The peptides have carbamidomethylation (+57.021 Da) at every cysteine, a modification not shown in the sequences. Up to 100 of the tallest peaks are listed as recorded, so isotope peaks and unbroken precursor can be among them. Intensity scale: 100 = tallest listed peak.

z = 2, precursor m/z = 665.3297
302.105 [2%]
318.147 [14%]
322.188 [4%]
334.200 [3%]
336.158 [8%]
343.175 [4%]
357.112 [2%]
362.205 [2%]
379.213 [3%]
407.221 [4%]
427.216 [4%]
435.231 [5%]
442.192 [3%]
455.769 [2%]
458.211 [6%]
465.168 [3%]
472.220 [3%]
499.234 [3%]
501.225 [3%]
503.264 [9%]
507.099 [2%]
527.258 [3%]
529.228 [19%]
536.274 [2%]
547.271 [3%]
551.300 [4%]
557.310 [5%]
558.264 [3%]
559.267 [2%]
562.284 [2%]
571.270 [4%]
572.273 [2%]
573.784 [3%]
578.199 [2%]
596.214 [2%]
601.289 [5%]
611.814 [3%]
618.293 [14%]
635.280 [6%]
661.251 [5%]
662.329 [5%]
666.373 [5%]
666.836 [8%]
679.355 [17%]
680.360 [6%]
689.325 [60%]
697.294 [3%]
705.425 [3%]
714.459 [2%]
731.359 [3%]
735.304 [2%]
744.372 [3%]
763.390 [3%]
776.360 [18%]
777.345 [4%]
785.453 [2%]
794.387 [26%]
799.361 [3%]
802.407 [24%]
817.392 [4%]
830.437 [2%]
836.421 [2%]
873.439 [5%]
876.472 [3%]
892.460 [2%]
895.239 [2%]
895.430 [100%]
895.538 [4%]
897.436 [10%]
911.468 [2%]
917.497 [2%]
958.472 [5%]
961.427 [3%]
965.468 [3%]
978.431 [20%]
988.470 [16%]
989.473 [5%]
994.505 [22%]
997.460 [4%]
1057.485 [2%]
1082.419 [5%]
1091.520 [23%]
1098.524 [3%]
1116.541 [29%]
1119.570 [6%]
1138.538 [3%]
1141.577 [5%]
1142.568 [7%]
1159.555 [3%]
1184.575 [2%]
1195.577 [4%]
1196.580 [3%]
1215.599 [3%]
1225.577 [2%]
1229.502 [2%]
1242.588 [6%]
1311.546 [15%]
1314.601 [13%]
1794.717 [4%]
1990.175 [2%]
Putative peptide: STFVTDQATGFR [99%]
Molecular formula: C58H88N16O20
Theoretical neutral mass: 1328.6361 Da
Precursor error: +6.6 ppm
Bond coverage: 8 of 11
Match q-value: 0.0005
Labelled peaks: 322.188 -> y2, 379.213 -> y3, 551.300 -> y5, 679.355 -> y6, 794.387 -> y7, 895.430 -> y8, 994.505 -> y9, 1141.577 -> y10, 336.158 -> b3, 435.231 -> b4, 536.274 -> b5, 662.329 -> y6-NH3, 776.360 -> y7-H2O, 777.345 -> y7-NH3, 562.284 -> y10-H2O^2, 1225.577 -> y11-NH3, 318.147 -> b3-H2O, 680.360 -> y6 isotope

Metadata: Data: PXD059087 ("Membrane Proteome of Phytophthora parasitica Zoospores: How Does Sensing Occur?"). This sample is of Phytophthora nicotianae origin. Sample conditions: material: zoospore flagella membrane fraction; time: zoospore stage; medium: V8 liquid medium, then 2% water agar for 7 days, zoospores released in water; extract: membrane-enriched (Mem-PER), SDS-PAGE gel band in-gel tryptic digest. The protease here was trypsin. What were the spectra measured on? timsTOF Pro.